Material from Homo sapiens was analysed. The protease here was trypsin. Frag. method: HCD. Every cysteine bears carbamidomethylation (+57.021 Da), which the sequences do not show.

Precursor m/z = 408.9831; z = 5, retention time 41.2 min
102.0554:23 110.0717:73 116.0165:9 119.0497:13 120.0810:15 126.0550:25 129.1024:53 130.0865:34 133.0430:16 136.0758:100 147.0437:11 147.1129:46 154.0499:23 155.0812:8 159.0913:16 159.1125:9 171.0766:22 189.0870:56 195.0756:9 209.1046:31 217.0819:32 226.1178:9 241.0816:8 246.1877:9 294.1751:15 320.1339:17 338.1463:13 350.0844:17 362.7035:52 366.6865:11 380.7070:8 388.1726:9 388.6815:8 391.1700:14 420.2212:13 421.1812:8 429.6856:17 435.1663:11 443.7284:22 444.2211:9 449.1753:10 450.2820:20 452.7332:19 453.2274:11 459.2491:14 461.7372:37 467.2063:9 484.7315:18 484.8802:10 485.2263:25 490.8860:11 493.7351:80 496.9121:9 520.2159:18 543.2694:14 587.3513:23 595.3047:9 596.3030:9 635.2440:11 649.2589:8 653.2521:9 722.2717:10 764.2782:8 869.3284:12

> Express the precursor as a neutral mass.
First m/z − 1.00728, then × 5: 2039.879 Da.

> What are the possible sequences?
SEEAHAEDSVM(+15.99)DHHFRK
Chance of being right: 99%

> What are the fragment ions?
- 102.0554: E immonium
- 110.0717: H immonium
- 120.0810: F immonium
- 129.1024: y1-H2O
- 130.0865: y1-NH3
- 147.1129: y1
- 189.0870: a2
- 209.1046: internal-AH
- 217.0819: b2
- 294.1751: y4(2+)
- 320.1339: internal-EAH-H2O
- 338.1463: internal-EAH
- 362.7035: y5(2+)
- 420.2212: y6(2+)
- 435.1663: b8(2+)
- 450.2820: y3
- 461.7372: y7-CH4SO(2+)
- 484.7315: y7-H2O(2+)
- 485.2263: y7-NH3(2+)
- 493.7351: y7(2+)
- 543.2694: y8(2+)
- 869.3284: b8

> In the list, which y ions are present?
y1, y3, y4, y5, y6, y7 and y8.

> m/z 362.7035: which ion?
The ion at m/z 362.7035 is y5(2+), corresponding to the last 5 residues (HHFRK), charge 2+.